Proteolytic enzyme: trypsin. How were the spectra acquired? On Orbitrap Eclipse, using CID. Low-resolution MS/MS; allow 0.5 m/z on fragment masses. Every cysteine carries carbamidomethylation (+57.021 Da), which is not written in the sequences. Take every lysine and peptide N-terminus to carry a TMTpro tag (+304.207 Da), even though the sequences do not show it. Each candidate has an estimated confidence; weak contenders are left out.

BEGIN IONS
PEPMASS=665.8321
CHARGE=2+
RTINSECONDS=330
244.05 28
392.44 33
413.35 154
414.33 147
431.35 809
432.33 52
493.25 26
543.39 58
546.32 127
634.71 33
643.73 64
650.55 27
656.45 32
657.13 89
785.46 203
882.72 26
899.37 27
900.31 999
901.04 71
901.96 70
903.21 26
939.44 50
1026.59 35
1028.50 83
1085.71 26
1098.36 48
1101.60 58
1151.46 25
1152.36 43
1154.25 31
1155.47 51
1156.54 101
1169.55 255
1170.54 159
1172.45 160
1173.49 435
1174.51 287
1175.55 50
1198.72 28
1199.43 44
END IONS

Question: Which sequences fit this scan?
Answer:
- STYEDQGAR (prob. 99%)

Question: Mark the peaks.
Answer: y4-18 413.35, y4 431.35, y4 iso1 432.33, b2 493.25, y5 546.32, b3 656.45, prec-18^2 657.13, b4 785.46, b5 900.31, y8 939.44, b6 1028.50, b8 1156.54